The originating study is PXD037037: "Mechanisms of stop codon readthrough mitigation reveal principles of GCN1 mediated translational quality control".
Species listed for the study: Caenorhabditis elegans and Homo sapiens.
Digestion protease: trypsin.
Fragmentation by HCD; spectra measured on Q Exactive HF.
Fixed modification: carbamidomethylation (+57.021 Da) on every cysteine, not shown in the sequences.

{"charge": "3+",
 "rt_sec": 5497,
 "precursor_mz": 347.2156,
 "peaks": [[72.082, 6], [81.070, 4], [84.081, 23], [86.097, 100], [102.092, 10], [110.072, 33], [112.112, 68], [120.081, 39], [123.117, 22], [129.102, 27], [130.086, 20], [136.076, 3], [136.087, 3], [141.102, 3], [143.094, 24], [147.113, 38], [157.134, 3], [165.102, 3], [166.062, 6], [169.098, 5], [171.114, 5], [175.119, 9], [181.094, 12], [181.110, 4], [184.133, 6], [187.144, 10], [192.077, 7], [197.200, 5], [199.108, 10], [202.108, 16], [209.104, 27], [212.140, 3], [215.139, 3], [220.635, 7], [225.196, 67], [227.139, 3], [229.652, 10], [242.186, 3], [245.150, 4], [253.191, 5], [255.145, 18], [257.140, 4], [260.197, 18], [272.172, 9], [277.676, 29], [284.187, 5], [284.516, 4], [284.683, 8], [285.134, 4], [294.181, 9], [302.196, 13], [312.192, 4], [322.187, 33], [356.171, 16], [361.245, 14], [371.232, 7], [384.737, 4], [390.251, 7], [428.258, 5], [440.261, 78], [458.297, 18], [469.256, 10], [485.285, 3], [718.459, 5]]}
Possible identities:
- LAHFLPTLK - 99%
Mods: none
Calculated mass: 1038.6226 Da
Bond coverage: 7 of 8
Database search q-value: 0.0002
From protein: Importin N-terminal domain-containing protein (imb-3, Q9N5V3)
Neutral mass: 1038.625 Da
Annotated peaks: imm. L/I at 86.097 | imm. F at 120.081 | y(1)+ at 147.113 | b(3)+ at 322.187 | imm. H at 110.072 | y(1)-H2O+ at 129.102 | imm. K-NH3 at 84.081 | y(1)-NH3+ at 130.086 | y(4)+ at 458.297 | y(2)+ at 260.197 | AHF internal at 356.171 | y(3)+ at 361.245 | y(4)++ at 229.652 | b(4)+ at 469.256 | LPT-H2O internal at 294.181 | y(7)++ at 428.258 | LPT internal at 312.192 | y(2)-H2O+ at 242.186 | a(2)+ at 157.134